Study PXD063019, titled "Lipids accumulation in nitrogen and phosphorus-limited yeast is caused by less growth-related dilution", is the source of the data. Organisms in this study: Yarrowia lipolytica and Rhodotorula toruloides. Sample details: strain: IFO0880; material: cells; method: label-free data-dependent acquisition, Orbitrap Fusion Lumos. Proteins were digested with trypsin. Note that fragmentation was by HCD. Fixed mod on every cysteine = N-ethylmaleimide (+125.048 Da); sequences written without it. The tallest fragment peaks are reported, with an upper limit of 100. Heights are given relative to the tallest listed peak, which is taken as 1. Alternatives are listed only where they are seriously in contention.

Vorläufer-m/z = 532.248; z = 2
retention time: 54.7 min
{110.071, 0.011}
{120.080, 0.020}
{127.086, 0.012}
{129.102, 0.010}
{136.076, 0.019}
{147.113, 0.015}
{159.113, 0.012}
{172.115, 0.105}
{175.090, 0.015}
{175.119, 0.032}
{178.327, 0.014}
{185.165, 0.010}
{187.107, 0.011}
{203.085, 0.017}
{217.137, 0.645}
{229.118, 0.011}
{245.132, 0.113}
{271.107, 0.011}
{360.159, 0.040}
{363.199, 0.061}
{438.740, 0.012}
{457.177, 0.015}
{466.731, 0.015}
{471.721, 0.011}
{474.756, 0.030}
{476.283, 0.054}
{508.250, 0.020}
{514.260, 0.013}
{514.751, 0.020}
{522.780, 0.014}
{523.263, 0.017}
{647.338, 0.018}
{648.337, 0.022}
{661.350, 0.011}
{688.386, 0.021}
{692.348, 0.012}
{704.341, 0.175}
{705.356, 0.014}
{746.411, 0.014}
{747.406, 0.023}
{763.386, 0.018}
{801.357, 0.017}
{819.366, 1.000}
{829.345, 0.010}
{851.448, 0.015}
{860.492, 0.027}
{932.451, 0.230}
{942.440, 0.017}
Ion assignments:
175.119 y1
363.199 y3
476.283 y4
704.341 y5
819.366 y6
932.451 y7
466.731 y7²⁺
245.132 b2
360.159 b3
801.357 y6-H2O
217.137 a2
229.118 internal ID
457.177 internal IDC
First choice: MIDCLSTR
Conf.: very high
Alternative assignments: none
Modifications: only the fixed ones | Chemical formula: C43H74N12O15S2 | Calculated monoisotopic mass: 1062.4838 Da | Intensity explained: 79% | Bond coverage: 6 of 7 | Residues whose order the peaks leave open: S6-T7